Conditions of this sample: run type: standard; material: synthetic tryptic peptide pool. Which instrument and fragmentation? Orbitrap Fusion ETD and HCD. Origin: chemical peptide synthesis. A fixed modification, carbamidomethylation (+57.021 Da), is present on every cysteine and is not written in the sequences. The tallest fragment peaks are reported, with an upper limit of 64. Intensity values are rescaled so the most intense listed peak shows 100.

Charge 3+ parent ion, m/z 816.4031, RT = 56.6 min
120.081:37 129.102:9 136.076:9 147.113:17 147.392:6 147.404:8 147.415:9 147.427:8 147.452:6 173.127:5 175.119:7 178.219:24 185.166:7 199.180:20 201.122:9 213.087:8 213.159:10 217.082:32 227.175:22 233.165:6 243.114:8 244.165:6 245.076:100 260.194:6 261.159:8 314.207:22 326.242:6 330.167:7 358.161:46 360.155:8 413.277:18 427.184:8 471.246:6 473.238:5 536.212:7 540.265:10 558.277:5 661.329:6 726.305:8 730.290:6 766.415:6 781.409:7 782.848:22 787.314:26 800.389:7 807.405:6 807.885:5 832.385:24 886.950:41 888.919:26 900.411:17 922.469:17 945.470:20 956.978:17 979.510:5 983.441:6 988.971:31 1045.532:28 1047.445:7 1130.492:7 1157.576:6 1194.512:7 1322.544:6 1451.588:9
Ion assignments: y1 at 147.113, y4 at 536.212, y6 at 730.290, y7 at 787.314, y8 at 900.411, y9 at 1047.445, y10 at 1194.512, y11 at 1322.544, y12 at 1451.588, y12 2+ at 726.305, y13 2+ at 782.848, y14 2+ at 832.385, y15 2+ at 888.919, y16 2+ at 945.470, y17 2+ at 988.971, y18 2+ at 1045.532, b2 at 245.076, b3 at 358.161, b4 at 471.246, b5 at 558.277, y1-H2O at 129.102, y9-CH4SO at 983.441, y10-CH4SO at 1130.492, y14-CH4SO 2+ at 800.389, y17-CH4SO 2+ at 956.978, y20-H2O 2+ at 1157.576, b5-H2O at 540.265, b7-H2O at 766.415, a2 at 217.082, a3 at 330.167, internal IS-CO at 173.127, internal LV-CO at 185.166, internal II-CO at 199.180, internal IS at 201.122, internal LV at 213.159, internal II at 227.175, internal IIS at 314.207, internal LLV at 326.242, internal SLLV at 413.277, immonium F at 120.081
Peptide: DEIISLLVLEQFM(ox)IGGHCNDK [almost certain]
Mods: oxidation on M13 | Elemental formula: C106H171N27O35S2 | Precursor error: +0.1 ppm | Intensity explained: 75% | Bond coverage: 16 of 20 | Stretches of unproven order: D1-E2, G16-H17, C18-D20